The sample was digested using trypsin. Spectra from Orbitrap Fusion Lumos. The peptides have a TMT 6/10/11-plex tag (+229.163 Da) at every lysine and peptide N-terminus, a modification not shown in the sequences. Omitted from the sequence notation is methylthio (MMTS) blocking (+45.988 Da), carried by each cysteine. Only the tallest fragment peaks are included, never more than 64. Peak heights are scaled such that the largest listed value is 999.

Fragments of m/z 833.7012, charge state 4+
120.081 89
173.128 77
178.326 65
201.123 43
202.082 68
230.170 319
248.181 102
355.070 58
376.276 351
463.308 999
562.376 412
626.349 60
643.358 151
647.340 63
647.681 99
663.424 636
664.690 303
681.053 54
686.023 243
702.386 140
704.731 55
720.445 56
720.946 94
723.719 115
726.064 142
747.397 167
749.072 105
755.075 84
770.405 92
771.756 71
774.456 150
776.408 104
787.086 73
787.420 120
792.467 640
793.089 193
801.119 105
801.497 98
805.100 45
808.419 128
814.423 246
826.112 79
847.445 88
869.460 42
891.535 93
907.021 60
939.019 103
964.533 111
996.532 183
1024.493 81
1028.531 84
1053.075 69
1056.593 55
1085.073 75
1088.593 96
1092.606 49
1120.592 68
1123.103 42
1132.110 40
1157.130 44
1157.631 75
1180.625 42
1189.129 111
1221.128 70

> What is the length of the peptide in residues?
Length: 21 residues.

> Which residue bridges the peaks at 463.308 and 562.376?
The observed gap, 99.068, agrees with the residue mass of valine (V), 99.068.

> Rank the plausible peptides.
EKSEM[Oxidation]KM[Oxidation]EIDDLASNVETVSK (prob. 99%)

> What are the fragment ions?
173.128 (internal TV-CO), 201.123 (internal TV), 202.082 (internal SN), 230.170 (whole tag), 376.276 (y1), 463.308 (y2), 562.376 (y3), 647.681 (b10+++), 663.424 (y4), 686.023 (b11+++), 723.719 (b12+++), 747.397 (b13+++), 774.456 (y5-H2O), 776.408 (b14+++), 792.467 (y5), 814.423 (b15+++), 847.445 (b16+++), 891.535 (y6), 1028.531 (b11++), 1085.073 (b12++), 1092.606 (y8), 1120.592 (b13++), 1221.128 (b15++)

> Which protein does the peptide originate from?
Myosin-2 (Myh2, G3UW82), residues 1227 to 1247.

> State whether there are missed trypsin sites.
The enzyme failed to cut after K2 and K6, giving a count of 2.